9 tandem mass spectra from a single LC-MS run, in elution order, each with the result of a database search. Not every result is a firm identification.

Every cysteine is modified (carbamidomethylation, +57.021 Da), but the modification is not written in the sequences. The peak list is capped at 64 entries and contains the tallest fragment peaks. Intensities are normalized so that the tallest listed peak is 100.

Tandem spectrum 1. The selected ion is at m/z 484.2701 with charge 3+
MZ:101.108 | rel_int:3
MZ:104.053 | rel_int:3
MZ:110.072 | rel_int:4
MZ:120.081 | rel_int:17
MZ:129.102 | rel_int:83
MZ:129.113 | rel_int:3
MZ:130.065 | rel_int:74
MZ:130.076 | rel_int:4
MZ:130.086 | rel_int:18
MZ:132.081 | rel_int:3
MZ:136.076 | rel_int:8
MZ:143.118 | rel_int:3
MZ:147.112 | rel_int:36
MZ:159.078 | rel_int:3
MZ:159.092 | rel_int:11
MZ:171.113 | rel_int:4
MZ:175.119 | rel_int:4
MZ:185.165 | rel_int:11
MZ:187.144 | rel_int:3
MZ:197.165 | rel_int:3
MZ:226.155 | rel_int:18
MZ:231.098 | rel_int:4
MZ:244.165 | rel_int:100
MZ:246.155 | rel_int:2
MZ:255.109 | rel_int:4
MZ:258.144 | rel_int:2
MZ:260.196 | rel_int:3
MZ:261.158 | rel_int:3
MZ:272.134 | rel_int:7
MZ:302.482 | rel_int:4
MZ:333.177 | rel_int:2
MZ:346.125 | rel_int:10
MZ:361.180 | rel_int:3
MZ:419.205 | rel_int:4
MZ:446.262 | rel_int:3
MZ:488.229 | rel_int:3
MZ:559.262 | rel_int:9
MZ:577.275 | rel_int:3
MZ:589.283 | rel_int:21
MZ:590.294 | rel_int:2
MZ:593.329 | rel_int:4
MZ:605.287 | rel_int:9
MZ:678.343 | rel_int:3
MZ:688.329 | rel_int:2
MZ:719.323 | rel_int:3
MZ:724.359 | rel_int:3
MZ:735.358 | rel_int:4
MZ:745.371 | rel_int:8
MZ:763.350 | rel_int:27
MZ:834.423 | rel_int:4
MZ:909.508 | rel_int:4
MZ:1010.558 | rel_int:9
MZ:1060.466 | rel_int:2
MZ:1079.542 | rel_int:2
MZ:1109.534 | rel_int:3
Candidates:
- KLVDDASKFLGEK at M+1: 0.85
Calculated monoisotopic mass: 1448.7875 Da; Bond coverage: 5 of 12; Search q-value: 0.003; Observed mass: 1449.788 Da (M+1 peak)
Assignments:
* 101.108 = a1+
* 120.081 = Imm-F
* 129.102 = y1-H2O+
* 130.086 = y1-NH3+
* 147.112 = y1+
* 258.144 = y2-H2O+
* 333.177 = y3+
* 446.262 = y4+
* 593.329 = y5+
* 1109.534 = y10+

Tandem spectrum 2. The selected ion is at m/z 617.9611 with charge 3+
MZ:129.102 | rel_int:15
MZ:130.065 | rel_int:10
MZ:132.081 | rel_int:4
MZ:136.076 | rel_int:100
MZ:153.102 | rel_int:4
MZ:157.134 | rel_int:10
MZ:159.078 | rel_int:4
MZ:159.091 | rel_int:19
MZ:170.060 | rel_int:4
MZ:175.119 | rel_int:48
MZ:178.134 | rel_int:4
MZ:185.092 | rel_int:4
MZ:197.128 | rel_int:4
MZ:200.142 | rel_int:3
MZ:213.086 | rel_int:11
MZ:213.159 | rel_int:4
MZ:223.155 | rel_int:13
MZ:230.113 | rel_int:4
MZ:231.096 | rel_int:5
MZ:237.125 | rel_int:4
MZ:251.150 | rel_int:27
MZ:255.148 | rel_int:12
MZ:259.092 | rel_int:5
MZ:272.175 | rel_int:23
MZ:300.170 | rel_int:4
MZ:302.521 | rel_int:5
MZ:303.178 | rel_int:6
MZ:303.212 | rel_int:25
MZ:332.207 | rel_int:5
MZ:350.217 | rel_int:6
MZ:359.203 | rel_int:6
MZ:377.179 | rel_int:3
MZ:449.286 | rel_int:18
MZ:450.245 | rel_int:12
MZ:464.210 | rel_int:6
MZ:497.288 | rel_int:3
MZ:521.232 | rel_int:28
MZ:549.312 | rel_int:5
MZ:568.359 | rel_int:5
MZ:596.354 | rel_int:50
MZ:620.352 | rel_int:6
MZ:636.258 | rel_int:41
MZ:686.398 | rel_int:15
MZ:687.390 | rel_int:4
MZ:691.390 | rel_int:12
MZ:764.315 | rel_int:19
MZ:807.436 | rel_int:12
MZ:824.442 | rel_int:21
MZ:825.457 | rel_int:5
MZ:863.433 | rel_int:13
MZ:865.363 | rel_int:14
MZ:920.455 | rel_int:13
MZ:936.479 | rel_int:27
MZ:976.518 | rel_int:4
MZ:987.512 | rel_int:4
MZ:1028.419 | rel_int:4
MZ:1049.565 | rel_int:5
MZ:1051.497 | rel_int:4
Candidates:
- HLVVFPMYTQN[Deamidated]GSSDR: 0.99
Calculated monoisotopic mass: 1850.8621 Da; Bond coverage: 12 of 15; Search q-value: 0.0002; Observed mass: 1850.861 Da
Assignments:
* 136.076 = Imm-Y
* 175.119 = y1+
* 213.159 = int. LV
* 223.155 = a2+
* 230.113 = int. TQ
* 251.150 = b2+
* 332.207 = b3-H2O+
* 350.217 = b3+
* 377.179 = y3+
* 449.286 = b4+
* 464.210 = y4+
* 521.232 = y5+
* 568.359 = a5+
* 596.354 = b5+
* 636.258 = y6+
* 764.315 = y7+
* 824.442 = b7+
* 865.363 = y8+
* 987.512 = b8+
* 1028.419 = y9+

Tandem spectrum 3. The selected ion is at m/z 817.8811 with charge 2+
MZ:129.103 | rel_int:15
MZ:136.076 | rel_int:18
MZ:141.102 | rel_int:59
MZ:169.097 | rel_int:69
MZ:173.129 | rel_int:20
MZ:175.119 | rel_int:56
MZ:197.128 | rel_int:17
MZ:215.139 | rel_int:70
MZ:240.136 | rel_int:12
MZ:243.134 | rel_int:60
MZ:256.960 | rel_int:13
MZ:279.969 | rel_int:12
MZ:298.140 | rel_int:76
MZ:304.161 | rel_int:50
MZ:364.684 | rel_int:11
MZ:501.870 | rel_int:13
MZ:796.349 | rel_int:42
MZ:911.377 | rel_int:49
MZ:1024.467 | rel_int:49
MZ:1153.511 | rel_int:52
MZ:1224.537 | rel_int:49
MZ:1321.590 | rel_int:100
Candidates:
- ELAPAELDTFEDQ[Deamidated]R: 0.99
Calculated monoisotopic mass: 1633.7471 Da; Bond coverage: 9 of 13; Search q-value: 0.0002; Observed mass: 1633.748 Da
Assignments:
* 141.102 = int. AP-CO
* 169.097 = int. AP
* 175.119 = y1+
* 215.139 = a2+
* 240.136 = int. APA
* 243.134 = b2+
* 298.140 = int. PAE
* 304.161 = y2+
* 796.349 = y6+
* 911.377 = y7+
* 1024.467 = y8+
* 1153.511 = y9+
* 1224.537 = y10+
* 1321.590 = y11+

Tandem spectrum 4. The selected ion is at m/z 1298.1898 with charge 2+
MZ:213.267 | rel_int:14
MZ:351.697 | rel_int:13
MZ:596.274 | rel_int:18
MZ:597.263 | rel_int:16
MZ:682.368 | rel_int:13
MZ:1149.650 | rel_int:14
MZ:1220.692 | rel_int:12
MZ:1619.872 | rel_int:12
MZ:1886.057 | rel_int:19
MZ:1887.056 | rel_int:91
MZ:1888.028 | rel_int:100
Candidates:
- YDLFGIPAVADAAAAHGVTPAQ[Deamidated]AVLR: 0.50
Observed mass: 2594.365 Da
Assignments:
* 596.274 = b5+
* 1149.650 = y11+
* 1220.692 = y12+
* 1619.872 = y17+

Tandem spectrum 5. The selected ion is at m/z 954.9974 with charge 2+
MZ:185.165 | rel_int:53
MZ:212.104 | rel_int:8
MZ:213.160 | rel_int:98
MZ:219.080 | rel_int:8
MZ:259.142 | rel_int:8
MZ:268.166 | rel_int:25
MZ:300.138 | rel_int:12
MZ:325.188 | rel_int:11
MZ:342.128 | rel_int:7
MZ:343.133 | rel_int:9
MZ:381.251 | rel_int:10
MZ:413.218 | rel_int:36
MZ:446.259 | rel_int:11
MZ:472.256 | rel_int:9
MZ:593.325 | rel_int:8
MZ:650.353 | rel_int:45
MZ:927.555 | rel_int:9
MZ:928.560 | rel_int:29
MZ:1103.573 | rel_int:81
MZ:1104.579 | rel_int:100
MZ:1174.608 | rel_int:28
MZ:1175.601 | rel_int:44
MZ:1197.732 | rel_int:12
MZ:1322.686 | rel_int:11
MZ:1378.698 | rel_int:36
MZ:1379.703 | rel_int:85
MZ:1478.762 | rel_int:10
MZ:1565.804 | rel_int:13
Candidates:
- VLMSVGFAPN[Deamidated]IEGFGLEK: 0.90
Calculated monoisotopic mass: 1907.9703 Da; Bond coverage: 10 of 17; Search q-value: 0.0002; Observed mass: 1907.980 Da
Assignments:
* 185.165 = a2+
* 213.160 = b2+
* 219.080 = int. MS
* 413.218 = b4-H2O+
* 446.259 = y4+
* 593.325 = y5+
* 650.353 = y6+
* 1104.579 = y10+
* 1175.601 = y11+
* 1322.686 = y12+
* 1379.703 = y13+
* 1478.762 = y14+
* 1565.804 = y15+

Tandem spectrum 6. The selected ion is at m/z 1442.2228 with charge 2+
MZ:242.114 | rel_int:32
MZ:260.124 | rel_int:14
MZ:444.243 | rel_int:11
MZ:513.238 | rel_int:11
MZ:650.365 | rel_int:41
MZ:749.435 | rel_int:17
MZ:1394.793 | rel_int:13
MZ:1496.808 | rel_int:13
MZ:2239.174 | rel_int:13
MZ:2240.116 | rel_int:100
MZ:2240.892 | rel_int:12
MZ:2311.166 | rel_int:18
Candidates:
- STAIAEAPADTTEETGIQ[Deamidated]SFIVTFNIR: 0.60
Observed mass: 2882.431 Da
Assignments:
* 242.114 = b3-H2O+
* 260.124 = b3+
* 444.243 = b5+
* 650.365 = y5+
* 749.435 = y6+
* 1496.808 = y13+
* 2240.116 = y20+
* 2311.166 = y21+

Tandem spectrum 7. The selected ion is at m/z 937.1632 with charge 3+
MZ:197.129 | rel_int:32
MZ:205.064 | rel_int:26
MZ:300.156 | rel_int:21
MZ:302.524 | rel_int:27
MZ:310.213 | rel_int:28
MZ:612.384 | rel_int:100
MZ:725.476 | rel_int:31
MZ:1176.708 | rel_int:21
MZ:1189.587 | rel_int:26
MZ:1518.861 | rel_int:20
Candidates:
- GM[Oxidation]PVLGICNGFQMLVEAHLLPGGLIR at M+1: 0.40
- GM[Oxidation]PVLGICN[Deamidated]GFQMLVEAHLLPGGLIR: 0.15
Observed mass: 2808.468 Da (M+1 peak)
Assignments, assuming the first:
* 197.129 = int. PV
* 205.064 = b2+
* 300.156 = int. VEA
* 310.213 = int. PVL
* 612.384 = y6+
* 725.476 = y7+
* 1518.861 = y14+

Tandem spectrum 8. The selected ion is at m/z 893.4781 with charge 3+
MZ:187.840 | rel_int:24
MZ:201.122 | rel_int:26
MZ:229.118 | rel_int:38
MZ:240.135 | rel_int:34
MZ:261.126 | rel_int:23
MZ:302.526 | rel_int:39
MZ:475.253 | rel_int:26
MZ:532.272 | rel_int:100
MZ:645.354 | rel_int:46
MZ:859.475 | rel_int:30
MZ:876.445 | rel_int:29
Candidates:
- VEYVEKQPTLEEIFLTLIGPSSGK at M+1: 0.85
- VEYVEKQ[Deamidated]PTLEEIFLTLIGPSSGK: 0.05
Calculated monoisotopic mass: 2676.4262 Da; Bond coverage: 6 of 23; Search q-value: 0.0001; Observed mass: 2677.412 Da (M+1 peak)
Assignments, assuming the first:
* 201.122 = a2+
* 229.118 = b2+
* 475.253 = y5+
* 532.272 = y6+
* 645.354 = y7+
* 859.475 = y9+
* 876.445 = b7+

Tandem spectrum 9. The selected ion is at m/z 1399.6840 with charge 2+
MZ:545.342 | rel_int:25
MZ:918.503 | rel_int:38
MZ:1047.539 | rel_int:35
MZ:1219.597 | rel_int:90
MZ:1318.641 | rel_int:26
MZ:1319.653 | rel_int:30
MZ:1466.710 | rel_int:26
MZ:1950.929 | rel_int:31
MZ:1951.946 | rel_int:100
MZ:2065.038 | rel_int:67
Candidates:
- GDEWFVLGGGSN[Deamidated]LFVGDEPFEGTVIR: 0.50
- GDEWFVLGGGSNLFVGDEPFEGTVIR at M+1: 0.40
Observed mass: 2797.353 Da
Assignments, assuming the first:
* 545.342 = y5+
* 918.503 = y8+
* 1047.539 = y9+
* 1219.597 = y11+
* 1318.641 = y12+
* 1319.653 = y12+ isotope
* 1951.946 = y19+
* 2065.038 = y20+

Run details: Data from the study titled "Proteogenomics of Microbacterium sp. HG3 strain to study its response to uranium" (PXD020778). Taxonomy: Microbacterium sp. The sample: strain: HG3. Peptides were produced with trypsin as the protease. For these measurements the instrument was Q Exactive HF.